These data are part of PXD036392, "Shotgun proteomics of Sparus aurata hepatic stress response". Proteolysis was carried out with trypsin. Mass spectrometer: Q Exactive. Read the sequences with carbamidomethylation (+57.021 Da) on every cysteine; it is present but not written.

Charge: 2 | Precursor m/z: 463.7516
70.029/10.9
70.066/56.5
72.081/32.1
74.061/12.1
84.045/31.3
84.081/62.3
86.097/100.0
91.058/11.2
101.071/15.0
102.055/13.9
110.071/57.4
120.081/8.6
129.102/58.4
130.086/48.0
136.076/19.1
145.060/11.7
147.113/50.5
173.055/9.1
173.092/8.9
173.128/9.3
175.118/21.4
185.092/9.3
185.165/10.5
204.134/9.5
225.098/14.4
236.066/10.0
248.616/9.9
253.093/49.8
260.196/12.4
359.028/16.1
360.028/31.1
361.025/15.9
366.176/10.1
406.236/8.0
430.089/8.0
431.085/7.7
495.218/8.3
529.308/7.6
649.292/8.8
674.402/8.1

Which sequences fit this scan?
DHLETAIK (confidence 99%)

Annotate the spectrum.
T immonium 74.06
E-H2O immonium 84.05
K-NH3 immonium 84.08
L/I immonium 86.10
E immonium 102.06
H immonium 110.07
y1-H2O 129.10
y1-NH3 130.09
y1 147.11
int TA 173.09
a2 225.10
b2 253.09
y2 260.20
b3 366.18
y7²⁺ 406.24
b4 495.22
b6-H2O 649.29
y6 674.40

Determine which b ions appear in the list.
b2, b3 and b4.

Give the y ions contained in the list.
y1, y2, y6 and y7.

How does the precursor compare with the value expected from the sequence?
The expected m/z is 463.7507, making the error +1.9 ppm.